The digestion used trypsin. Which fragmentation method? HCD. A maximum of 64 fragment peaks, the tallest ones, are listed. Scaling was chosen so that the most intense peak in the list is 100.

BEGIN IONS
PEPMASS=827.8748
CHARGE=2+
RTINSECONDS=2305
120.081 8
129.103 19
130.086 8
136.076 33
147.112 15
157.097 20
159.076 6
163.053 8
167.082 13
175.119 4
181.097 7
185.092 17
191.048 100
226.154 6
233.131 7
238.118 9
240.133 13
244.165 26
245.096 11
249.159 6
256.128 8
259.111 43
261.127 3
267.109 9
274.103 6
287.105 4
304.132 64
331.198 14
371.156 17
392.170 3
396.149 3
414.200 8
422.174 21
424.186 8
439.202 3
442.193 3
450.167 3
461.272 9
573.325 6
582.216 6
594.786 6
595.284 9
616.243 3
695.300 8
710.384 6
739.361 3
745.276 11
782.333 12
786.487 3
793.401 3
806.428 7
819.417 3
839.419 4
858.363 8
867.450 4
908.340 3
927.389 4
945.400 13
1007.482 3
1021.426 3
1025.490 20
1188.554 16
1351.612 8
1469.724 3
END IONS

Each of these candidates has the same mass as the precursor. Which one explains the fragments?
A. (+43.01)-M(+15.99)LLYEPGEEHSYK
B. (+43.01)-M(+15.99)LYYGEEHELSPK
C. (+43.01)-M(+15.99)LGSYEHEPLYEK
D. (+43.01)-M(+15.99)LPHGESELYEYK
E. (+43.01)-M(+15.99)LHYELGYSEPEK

(+43.01)-M(+15.99)LYYGEEHELSPK, option B. Matched b and y ions by option: 4 for A, 12 for B, 4 for C, 4 for D and 4 for E.

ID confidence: 99%
Assigned peaks: 191.048 [b1], 304.132 [b2], 136.076 [immonium Y], 244.165 [y2], 1025.490 [y9], 157.097 [int(SP-CO)], 129.103 [y1-H2O], 185.092 [int(SP)], 1188.554 [y10], 147.112 [y1], 331.198 [y3], 167.082 [int(SP-H2O)], 240.133 [b2-CH4SO], 267.109 [int(EH)], 1351.612 [y11], 163.053 [a1], 130.086 [y1-NH3], 573.325 [y5], 226.154 [y2-H2O], 710.384 [y6], 594.786 [y10^2], 839.419 [y7], 1007.482 [y9-H2O], 396.149 [int(EEH)], 439.202 [a3]